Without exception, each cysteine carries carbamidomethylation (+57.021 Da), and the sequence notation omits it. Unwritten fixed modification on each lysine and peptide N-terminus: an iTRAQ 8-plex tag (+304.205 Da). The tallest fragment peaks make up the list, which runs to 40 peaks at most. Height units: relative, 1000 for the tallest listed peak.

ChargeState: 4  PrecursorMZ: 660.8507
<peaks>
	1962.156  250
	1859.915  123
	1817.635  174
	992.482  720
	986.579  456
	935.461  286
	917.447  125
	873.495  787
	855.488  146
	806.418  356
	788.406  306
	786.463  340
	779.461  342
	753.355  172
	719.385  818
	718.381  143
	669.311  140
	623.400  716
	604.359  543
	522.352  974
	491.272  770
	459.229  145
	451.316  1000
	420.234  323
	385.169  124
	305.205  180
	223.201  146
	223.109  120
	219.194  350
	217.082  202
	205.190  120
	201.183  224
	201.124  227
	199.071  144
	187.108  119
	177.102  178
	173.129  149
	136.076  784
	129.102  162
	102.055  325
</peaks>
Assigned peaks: 451.316 is y_1, 522.352 is y_2, 623.400 is y_3, 786.463 is y_4, 873.495 is y_5, 986.579 is y_6, 420.234 is b_1, 491.272 is b_2, 604.359 is b_3, 719.385 is b_4, 806.418 is b_5, 935.461 is b_6, 992.482 is b_7, 855.488 is y_5-H2O, 788.406 is b_5-H2O, 917.447 is b_6-H2O, 173.129 is int. SI-CO, 187.108 is int. VS, 199.071 is int. SE-H2O, 201.124 is int. SI, 217.082 is int. SE, 102.055 is E immonium, 136.076 is Y immonium
Peptide: DALDSEGFTDVSILSYTAK (almost certain)
Mods: only the fixed ones
Chemical formula: C103[13C]14H186N26[15N]2O40
Precursor mass error: -2.1 ppm
Share of listed intensity explained: 77%

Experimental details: Species sampled: Phaeodactylum tricornutum. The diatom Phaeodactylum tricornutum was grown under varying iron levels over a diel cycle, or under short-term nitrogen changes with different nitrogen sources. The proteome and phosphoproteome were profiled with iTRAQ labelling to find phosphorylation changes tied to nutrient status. Sample conditions: material: cells; fraction: fraction 2. Recorded on LTQ Orbitrap Velos.